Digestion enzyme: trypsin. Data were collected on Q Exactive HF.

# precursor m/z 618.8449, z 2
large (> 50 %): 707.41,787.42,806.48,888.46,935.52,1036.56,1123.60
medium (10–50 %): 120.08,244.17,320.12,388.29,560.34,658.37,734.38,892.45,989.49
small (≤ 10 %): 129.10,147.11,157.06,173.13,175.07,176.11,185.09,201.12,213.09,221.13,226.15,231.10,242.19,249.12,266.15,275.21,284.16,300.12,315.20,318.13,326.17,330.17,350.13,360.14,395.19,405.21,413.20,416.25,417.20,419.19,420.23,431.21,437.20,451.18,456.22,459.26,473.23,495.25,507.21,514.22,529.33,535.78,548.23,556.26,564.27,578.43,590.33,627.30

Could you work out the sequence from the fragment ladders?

Precursor: m/z 618.8449; charge: 2+; neutral mass: 1235.675 Da.

y-ion series, C-terminus onward, starting at 19.018 (water plus a proton):
y1 147.11: +128.09 = K
y2 275.21: +128.10 = K
y3 388.29: +113.08 = L/I
y5 560.34: +172.05 = a gap that may be D + G (this step gives no order)
y6 707.41: +147.07 = F
y7 806.48: +99.07 = V
y8 935.52: +129.04 = E
y9 1036.56: +101.04 = T
y10 1123.60: +87.04 = S
Remaining mass between the last y ion and MH+: 113.08 = L/I

b ladder from the N-terminus, baseline proton = 1.007:
b2 201.12: +200.11 = a gap that may be L/I + S, or T + V (this step gives no order)
b4 431.21: +230.09 = a gap that may be E + T, or M + V (this step gives no order)

Combined: LSTEVF[172.05 Da]LKK. These steps give only the mass of each gap. L stands for leucine or isoleucine, which have the same mass.

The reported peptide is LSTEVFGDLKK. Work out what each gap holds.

The gap of 172.05 is GD, calculated 172.048.
Calculated mass 1235.676 Da; observed 1235.675 Da.

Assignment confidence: confident
Ion assignments: 707.41 y6; 806.48 y7; 1036.56 y9; 1123.60 y10; 935.52 y8; 560.34 y5; 388.29 y3; 120.08 imm. F; 320.12 internal-FGD; 231.10 internal-TE; 419.19 internal-VFGD; 284.16 b3-H2O; 129.10 y1-H2O; 275.21 y2; 201.12 b2; 318.13 internal-STE; 459.26 y8-H2O^2; 173.13 a2; 431.21 b4; 413.20 b4-H2O; 300.12 internal-STE-H2O; 147.11 y1; 417.20 internal-STEV; 242.19 internal-LK; 330.17 internal-TEV; 213.09 internal-TE-H2O